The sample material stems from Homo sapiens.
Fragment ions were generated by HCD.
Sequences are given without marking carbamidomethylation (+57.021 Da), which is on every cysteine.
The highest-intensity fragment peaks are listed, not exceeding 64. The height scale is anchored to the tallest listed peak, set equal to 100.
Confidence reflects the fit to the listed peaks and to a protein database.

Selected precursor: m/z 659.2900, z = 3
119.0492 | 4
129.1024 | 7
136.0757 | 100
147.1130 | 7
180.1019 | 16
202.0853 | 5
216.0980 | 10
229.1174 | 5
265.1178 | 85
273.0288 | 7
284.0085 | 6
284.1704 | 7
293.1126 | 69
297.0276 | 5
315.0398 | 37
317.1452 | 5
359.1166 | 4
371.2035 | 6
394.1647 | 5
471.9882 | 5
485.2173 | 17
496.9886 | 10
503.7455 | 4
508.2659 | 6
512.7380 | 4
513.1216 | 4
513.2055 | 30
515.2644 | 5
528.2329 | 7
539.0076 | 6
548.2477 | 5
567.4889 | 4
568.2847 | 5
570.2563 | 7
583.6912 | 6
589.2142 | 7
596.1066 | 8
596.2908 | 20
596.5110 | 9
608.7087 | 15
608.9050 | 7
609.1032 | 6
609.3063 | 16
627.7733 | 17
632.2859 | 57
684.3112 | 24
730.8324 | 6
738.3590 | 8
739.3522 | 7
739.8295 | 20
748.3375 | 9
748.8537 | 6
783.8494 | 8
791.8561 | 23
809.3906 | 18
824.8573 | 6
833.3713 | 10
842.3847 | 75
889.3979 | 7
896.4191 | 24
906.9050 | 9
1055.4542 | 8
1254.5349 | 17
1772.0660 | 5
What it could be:
  YETSQLDDQSAETHSHK | 99%
Chemical formula: C81H122N24O34 | Calculated mass: 1974.8555 Da | Precursor mass error: -3.7 ppm | Intensity explained: 62% | Cleavages seen: 16 of 16 | From protein: Osteopontin (SPP1, P10451) | Residues: 225-241 | Organism: Homo sapiens
Fragment matches: 147.1130 is y1+, 284.1704 is y2+, 371.2035 is y3+, 508.2659 is y4+, 609.3063 is y5+, 738.3590 is y6+, 809.3906 is y7+, 896.4191 is y8+, 512.7380 is y9++, 570.2563 is y10++, 1254.5349 is y11+, 627.7733 is y11++, 684.3112 is y12++, 748.3375 is y13++, 791.8561 is y14++, 842.3847 is y15++, 906.9050 is y16++, 293.1126 is b2+, 394.1647 is b3+, 129.1024 is y1-H2O+, 503.7455 is y9-H2O++, 739.8295 is y13-NH3++, 833.3713 is y15-H2O++, 265.1178 is a2+, 216.0980 is internal SQ, 229.1174 is internal LD, 317.1452 is internal TSQ, 359.1166 is internal DDQ, 136.0757 is immonium Y